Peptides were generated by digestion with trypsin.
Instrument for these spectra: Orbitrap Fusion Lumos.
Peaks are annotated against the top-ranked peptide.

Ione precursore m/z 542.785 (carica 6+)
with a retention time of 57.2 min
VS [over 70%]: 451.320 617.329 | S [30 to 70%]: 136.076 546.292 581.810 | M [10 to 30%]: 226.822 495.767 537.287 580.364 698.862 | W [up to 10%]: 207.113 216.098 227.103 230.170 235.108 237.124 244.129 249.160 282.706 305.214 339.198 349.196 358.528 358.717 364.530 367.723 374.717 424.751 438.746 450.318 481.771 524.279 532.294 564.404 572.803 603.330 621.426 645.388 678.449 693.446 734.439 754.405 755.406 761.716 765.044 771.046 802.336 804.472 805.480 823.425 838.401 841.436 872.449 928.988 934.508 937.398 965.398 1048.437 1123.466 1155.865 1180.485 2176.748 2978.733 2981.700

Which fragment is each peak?
136.08 imm(Y); 207.11 int. AY-CO; 216.10 int. NT; 235.11 int. AY; 244.13 int. TAA; 282.71 y2++; 305.21 intact tag; 339.20 b3++; 374.72 b4++; 438.75 b5++; 451.32 y1; 495.77 b6++; 537.29 b7-H2O++; 546.29 b7++; 564.40 y2; 572.80 b8-H2O++; 581.81 b8++; 617.33 b9++; 621.43 y3; 678.45 y4; 698.86 b10++; 755.41 b11++

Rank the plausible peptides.
[TMTpro]-RTDAQNTAAYIGNGDRAETYTGGLK[TMTpro] [high]

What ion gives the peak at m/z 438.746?
m/z 438.746 is due to b5++, that is, the first 5 residues (RTDAQ), charge 2+.